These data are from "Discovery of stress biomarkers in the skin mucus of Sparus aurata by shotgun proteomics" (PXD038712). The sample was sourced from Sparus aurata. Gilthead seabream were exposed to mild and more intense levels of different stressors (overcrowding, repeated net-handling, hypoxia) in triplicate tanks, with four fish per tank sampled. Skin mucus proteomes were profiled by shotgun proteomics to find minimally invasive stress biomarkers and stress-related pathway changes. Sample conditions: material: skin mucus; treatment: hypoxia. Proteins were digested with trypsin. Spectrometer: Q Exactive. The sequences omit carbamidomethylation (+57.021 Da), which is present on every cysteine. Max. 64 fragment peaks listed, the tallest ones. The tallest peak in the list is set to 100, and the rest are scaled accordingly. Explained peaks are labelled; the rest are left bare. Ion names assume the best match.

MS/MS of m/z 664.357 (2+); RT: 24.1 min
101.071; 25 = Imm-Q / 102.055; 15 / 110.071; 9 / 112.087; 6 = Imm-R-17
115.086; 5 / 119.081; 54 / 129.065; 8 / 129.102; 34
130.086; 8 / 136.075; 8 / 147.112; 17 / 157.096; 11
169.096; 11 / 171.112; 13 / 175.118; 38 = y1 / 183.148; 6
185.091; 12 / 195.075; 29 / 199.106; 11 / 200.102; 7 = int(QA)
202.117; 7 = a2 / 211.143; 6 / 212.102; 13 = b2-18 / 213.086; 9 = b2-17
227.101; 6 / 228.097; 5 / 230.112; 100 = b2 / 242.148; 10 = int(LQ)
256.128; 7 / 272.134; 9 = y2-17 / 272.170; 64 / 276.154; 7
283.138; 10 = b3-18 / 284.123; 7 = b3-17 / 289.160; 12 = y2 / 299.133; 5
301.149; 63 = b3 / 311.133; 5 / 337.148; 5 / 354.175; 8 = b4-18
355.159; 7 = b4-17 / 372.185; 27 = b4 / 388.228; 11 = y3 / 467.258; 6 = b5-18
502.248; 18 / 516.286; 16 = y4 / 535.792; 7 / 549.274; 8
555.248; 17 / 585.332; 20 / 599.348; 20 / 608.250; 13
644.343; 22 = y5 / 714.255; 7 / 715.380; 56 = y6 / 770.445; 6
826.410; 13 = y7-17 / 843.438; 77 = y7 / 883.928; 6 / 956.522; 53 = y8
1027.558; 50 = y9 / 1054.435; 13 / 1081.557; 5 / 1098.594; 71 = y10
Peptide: TQAALQAQQVNR
Est. probability: 0.99
Modified residues: none
Chemical formula: C54H94N20O19
Calculated monoisotopic mass: 1326.7004 Da
Matched intensity: 59%
Cleavages seen: 10 of 11
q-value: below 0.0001
From protein: Transcription initiation factor TFIID subunit 6 (TAF6, A0A671YE49)
Position in protein: 493-504
Protein's organism: Sparus aurata
Neutral mass: 1326.699 Da
Residues the ladder does not order: T1-Q2